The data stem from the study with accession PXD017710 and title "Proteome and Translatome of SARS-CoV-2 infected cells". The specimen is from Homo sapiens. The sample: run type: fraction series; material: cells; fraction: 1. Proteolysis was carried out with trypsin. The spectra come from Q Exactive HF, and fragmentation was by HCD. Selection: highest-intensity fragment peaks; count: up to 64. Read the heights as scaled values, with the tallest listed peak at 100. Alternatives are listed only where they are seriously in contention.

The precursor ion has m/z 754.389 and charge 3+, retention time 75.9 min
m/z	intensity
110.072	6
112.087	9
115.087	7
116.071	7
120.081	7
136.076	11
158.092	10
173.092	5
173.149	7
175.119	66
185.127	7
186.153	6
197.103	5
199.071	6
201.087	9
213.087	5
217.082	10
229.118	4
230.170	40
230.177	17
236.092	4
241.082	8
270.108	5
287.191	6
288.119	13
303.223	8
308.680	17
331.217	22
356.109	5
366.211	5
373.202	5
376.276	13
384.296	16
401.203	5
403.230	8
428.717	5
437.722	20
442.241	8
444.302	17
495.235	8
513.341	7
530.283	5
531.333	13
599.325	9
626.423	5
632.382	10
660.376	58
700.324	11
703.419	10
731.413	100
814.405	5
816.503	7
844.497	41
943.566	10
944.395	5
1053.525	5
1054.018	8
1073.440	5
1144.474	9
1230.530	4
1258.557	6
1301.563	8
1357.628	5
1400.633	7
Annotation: 112.09 (immonium R-NH3), 158.09 (y1-NH3), 173.09 (int(EA-CO)), 175.12 (y1), 185.13 (int(AI)), 199.07 (int(SE-H2O)), 201.09 (int(EA)), 217.08 (int(SE)), 229.12 (int(LD)), 230.17 (tag ion), 270.11 (int(SEA-H2O)), 288.12 (int(SEA)), 303.22 (a1), 308.68 (y5 2+), 331.22 (b1), 373.20 (y6 2+), 401.20 (int(ISEA)), 403.23 (y3), 428.72 (y7-H2O 2+), 437.72 (y7 2+), 442.24 (int(GRLD)), 444.30 (b2), 495.24 (y8 2+), 531.33 (b3), 599.33 (y5-NH3), 632.38 (a4), 660.38 (b4), 700.32 (y12-H2O 2+), 703.42 (a5), 731.41 (b5), 816.50 (a6), 844.50 (b6), 943.57 (b7), 1230.53 (y10-NH3), 1301.56 (y11-NH3), 1400.63 (y12-NH3)
Suggested sequence: (+229.16)-TISEAIVAEEDEEGRLDR (confidence 0.99)
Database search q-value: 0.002; From protein: Zinc finger protein 830 (ZNF830, Q96NB3); Protein positions: 286-303; Measured neutral mass: 2260.145 Da; Stretches of unproven order: A8-E10, G14-R15, L16-D17